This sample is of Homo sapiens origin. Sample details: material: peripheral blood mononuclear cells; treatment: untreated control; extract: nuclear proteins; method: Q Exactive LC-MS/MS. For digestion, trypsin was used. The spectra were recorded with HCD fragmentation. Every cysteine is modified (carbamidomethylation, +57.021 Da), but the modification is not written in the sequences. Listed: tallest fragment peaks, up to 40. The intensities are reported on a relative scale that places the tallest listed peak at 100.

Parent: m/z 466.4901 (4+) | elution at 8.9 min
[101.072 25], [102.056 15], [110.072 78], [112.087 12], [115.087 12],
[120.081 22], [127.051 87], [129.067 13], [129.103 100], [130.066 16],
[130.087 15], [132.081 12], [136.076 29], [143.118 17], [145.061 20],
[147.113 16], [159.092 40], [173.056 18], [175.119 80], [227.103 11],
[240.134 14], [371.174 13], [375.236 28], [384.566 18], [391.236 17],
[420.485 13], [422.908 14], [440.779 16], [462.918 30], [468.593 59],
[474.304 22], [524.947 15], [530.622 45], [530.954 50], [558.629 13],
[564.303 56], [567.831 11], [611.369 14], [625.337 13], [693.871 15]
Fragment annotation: y1 +R 175.119 | y3 +TV 375.236 | y4 +V 474.304 | y5 +H 611.369 | y7++ +RI 440.779 | y9+++ +RD 384.566 | y10+++ +D 422.908 | y11+++ +H 468.593 | y12+++ +W 530.622 | y13+++ +T 564.303 | b2 +GD 173.056 | y9-NH3++ 567.831 | y10-NH3++ 625.337 | y11-NH3++ 693.871 | a2 145.061 | H immonium 110.072 | R-NH3 immonium 112.087 | W immonium 159.092 | y12+++ iso1 530.954
Best hit: GDTWHDRDRIHVTVR
Conf.: very high
Mods: none; Formula: C79H123N29O24; Precursor error: +0.9 ppm; Protein: Nuclear RNA export factor 1 (NXF1, Q9UBU9); Position in protein: 83-97; Measured neutral mass: 1861.931 Da; Order not fixed by the main ion series: G1-D2, R7-D8, R9-I10, T13-V14